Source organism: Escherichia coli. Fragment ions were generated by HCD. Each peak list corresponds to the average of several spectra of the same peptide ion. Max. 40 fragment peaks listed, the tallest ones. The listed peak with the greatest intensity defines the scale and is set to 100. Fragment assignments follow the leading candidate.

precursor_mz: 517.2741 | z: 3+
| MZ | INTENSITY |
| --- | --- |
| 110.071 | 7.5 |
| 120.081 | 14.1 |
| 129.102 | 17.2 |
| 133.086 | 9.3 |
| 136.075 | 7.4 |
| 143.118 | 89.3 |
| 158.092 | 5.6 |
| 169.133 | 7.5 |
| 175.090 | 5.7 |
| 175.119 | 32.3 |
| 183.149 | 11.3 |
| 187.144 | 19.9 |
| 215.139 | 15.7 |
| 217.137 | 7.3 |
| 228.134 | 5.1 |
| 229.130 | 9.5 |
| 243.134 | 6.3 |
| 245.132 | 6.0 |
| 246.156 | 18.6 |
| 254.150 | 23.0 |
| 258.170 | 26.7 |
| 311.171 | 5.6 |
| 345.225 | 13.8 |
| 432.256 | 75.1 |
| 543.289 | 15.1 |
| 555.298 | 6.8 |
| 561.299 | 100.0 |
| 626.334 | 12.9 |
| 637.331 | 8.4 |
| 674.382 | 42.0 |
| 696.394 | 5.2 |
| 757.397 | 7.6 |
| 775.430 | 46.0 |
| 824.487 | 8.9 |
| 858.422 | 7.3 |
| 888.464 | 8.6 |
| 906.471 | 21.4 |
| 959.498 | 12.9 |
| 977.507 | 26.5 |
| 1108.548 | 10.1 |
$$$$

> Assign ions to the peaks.
143.118: a2
158.092: y1-NH3
175.119: y1
187.144: internal TL-CO
215.139: internal TL
217.137: internal LM-CO
228.134: b3
229.130: y2-NH3
243.134: internal LE
245.132: internal LM
246.156: y2
311.171: b4-H2O
345.225: y3
432.256: y4
543.289: y5-H2O
555.298: b6-H2O
561.299: y5
626.334: b7-H2O
674.382: y6
775.430: y7
858.422: b9-H2O
888.464: y8-H2O
906.471: y8
959.498: y9-H2O
977.507: y9
1108.548: y10

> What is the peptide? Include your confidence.
GLGTLMAMTLESVAR, probability 0.99

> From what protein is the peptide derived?
Probable acyltransferase FabY (fabY, P0ADQ2), residues 100 to 114.

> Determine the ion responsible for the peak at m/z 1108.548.
Ion y10 is the peak at m/z 1108.548: the last 10 residues (MAMTLESVAR), charge 1+.